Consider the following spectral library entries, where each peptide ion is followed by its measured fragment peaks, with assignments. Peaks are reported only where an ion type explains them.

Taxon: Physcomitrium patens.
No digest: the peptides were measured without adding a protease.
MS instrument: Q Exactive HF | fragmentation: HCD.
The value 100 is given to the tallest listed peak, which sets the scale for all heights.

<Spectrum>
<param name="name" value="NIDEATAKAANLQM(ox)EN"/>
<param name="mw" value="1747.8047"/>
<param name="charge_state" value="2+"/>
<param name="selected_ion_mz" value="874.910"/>
<mz_values>200.140 228.135 244.093 259.075 262.104 277.086 316.114 343.162 409.139 472.205 519.188 537.199 543.242 626.279 644.290 650.281 697.317 715.328 744.363 764.326 842.912 914.459 985.496 1034.494 1099.538 1105.531 1189.555 1206.578 1212.621 1277.615 1323.658 1340.681 1406.659 1504.659 1521.685</mz_values>
<intensity_values>100 45 31 16 15 29 13 22 71 18 22 24 16 12 17 15 23 14 11 10 19 25 52 26 25 27 11 29 27 22 10 28 11 15 31</intensity_values>
<ion>"a2" "b2" "y2-H2O" "int M(ox)E-H2O" "y2" "int M(ox)E" "int DEA" "b3" "y3" "b4" "y4-H2O" "y4" "b5" "b6-H2O" "b6" "y5" "b7-H2O" "b7" "b14(2+)" "y6" "precursor-CH4SO(2+)" "b9" "b10" "y9" "b11" "y10" "y11-NH3" "y11" "b12" "y12" "b13-NH3" "b13" "y13" "y14-NH3" "y14"</ion>
</Spectrum>
Confidence: high, 99%